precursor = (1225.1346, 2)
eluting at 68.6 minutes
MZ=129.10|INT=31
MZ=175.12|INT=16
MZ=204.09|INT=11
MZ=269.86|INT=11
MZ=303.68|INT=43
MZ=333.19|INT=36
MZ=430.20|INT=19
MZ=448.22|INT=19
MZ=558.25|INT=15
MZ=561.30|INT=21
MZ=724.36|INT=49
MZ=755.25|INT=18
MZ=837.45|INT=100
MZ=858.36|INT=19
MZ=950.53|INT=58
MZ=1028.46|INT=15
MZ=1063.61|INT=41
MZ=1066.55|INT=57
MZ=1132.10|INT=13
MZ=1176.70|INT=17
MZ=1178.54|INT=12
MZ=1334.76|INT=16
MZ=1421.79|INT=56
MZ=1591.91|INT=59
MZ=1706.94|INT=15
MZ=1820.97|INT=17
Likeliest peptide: ADKDQANDGLSSALLILYLDSAR [99%]
Molecular formula: C105H173N29O38
Calculated mass: 2448.2496 Da
Share of listed intensity explained: 77%
Cleavages seen: 17 of 22
Protein match: Extended synaptotagmin-2 (ESYT2, A0FGR8)
Position in protein: 524-546
Taxon: Homo sapiens
Observed mass: 2448.255 Da
Residues whose order the peaks leave open: A1-D2, K3-D4, G9-L10, S12-A13, S21-A22
Ions assigned:
* 175.12 = y1
* 333.19 = y3
* 448.22 = y4
* 561.30 = y5
* 724.36 = y6
* 837.45 = y7
* 950.53 = y8
* 1063.61 = y9
* 1176.70 = y10
* 1334.76 = y12
* 1421.79 = y13
* 1591.91 = y15
* 1706.94 = y16
* 1820.97 = y17
* 1132.10 = y21²⁺
* 430.20 = b4
* 558.25 = b5
* 858.36 = b8
* 1028.46 = b10

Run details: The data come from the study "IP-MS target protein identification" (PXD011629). Monoclonal antibodies were used to immunoprecipitate their target proteins from cell culture extracts, maize or zebrafish tissue lysates. The specific bands, identified by comparison with a negative antibody control on SDS-PAGE and Western blot, were excised and analysed by LC-MS/MS to identify the antigen. The peptides come from proteins digested with trypsin. Fragmentation method: HCD.